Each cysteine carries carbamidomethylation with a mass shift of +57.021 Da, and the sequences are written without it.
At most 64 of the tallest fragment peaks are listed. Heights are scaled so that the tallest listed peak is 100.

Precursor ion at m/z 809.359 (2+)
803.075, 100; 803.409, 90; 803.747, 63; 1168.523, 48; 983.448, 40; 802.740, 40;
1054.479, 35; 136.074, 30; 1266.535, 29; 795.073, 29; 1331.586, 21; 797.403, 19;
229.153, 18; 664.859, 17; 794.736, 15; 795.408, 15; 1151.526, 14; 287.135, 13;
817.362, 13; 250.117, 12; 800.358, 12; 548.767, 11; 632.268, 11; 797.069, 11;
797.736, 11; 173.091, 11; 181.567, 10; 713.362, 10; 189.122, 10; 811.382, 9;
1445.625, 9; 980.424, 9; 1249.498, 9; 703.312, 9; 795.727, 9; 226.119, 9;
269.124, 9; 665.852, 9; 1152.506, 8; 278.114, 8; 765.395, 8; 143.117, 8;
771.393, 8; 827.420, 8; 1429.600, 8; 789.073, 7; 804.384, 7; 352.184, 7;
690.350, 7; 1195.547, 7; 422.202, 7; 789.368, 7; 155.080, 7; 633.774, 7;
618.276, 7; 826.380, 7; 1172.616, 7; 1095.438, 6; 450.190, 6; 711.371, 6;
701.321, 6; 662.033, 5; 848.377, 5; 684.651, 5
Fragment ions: 136.074 immonium Y, 155.080 b(2)-18, 173.091 b(2), 189.122 y(2), 269.124 b(3)-18, 287.135 b(3), 352.184 y(3), 422.202 a(4), 450.190 b(4), 633.774 b(12)^2, 800.358 p-18^2, 811.382 y(7), 983.448 y(9), 1054.479 y(10), 1151.526 b(11), 1168.523 y(11), 1249.498 b(12)-17, 1266.535 b(12), 1331.586 y(12), 1429.600 b(13), 1445.625 y(13)
Match: ATNYNAGDRSTDYGI
Confidence: high
Mods: none
Formula: C67H100N20O27
Theoretical neutral mass: 1616.7067 Da
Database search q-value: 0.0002
Neutral mass: 1616.703 Da

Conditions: organism=Homo sapiens. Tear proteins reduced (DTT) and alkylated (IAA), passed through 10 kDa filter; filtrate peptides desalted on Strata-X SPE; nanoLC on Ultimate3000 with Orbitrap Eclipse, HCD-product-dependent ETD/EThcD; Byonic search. The sample: material: tear fluid; extract: endogenous peptides (10 kDa filtrate). There was no protease digestion in this experiment. Instrument: Orbitrap Eclipse, HCD.